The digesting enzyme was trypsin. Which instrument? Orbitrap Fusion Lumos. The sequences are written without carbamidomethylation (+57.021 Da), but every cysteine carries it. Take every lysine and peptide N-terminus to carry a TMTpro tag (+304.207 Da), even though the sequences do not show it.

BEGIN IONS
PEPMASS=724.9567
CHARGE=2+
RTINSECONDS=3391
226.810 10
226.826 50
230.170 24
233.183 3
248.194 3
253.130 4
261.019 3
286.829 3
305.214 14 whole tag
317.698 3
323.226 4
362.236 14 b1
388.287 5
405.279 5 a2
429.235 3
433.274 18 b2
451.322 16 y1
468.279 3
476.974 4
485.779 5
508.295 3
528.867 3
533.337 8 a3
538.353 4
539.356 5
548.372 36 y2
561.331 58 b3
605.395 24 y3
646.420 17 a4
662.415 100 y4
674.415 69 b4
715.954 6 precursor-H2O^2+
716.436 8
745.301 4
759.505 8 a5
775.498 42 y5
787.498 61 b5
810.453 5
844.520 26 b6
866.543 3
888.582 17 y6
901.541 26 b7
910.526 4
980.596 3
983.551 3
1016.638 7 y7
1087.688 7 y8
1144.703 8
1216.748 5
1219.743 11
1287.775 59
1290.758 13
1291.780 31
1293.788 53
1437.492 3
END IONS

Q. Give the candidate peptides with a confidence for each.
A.
  GAQLIGGPK (0.99)

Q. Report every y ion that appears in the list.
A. y1, y2, y3, y4, y5, y6, y7 and y8.

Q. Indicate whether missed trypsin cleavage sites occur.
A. Zero missed sites.

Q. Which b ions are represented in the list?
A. b1, b2, b3, b4, b5, b6 and b7.

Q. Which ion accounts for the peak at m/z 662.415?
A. That's y4 at m/z 662.415, in other words the last 4 residues (GGPK), charge 1+.